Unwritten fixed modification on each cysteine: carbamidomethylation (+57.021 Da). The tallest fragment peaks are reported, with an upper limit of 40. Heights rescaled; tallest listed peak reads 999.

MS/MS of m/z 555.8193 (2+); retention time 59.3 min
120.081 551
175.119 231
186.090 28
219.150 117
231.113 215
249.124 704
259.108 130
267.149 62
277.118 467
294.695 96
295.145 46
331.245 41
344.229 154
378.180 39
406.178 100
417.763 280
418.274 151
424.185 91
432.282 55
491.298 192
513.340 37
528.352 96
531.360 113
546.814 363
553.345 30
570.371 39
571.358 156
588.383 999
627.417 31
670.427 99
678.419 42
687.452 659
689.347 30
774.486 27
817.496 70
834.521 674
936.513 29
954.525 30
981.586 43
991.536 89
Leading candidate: EFFVGLSK[+28.0313]R
Reliability: 90%
Modified residues: dimethylation on K8; Formula: C53H83N13O13; Calculated mass: 1109.6233 Da; Backbone bonds with an ion: 8 of 8; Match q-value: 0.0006; Taxon: Mus musculus; Neutral mass: 1109.624 Da
Ions assigned:
588.383	y5
249.124	a2
834.521	y7
687.452	y6
120.081	Imm-F
277.118	b2
546.814	parent-H2O(2+)
417.763	y7(2+)
175.119	y1
491.298	y8(2+)
571.358	y5-NH3
344.229	y6(2+)
418.274	y3
259.108	b2-H2O
531.360	y4
406.178	b3-H2O
670.427	y6-NH3
294.695	y5(2+)
424.185	b3
817.496	y7-NH3
267.149	internal-FF-CO
295.145	internal-FF
981.586	y8
331.245	y2
570.371	y5-H2O
936.513	b8

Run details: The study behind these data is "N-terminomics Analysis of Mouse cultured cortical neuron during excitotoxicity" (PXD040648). Origin (species): Mus musculus. The study asks which neuronal proteins are proteolytically processed during glutamate-induced excitotoxicity, using N-terminomics (TAILS) on cultured mouse cortical neurons. Untreated neurons and neurons treated with 100 µM glutamate, with or without 20 µM calpeptin, for 30 or 240 min were differentially dimethyl-labelled and combined 1:1, in three biological replicates. These runs appear to be fractions of a calpeptin plus glutamate, 240 min, replicate 3 mix. The sample: strain: C57BL/6; material: primary cortical neurons (embryonic, 7 days in vitro); medium: neurobasal medium with B27; extract: N-terminal peptide enrichment (TAILS); fraction: fraction 2. Cleaved with trypsin. Acquisition: HCD on LTQ Orbitrap.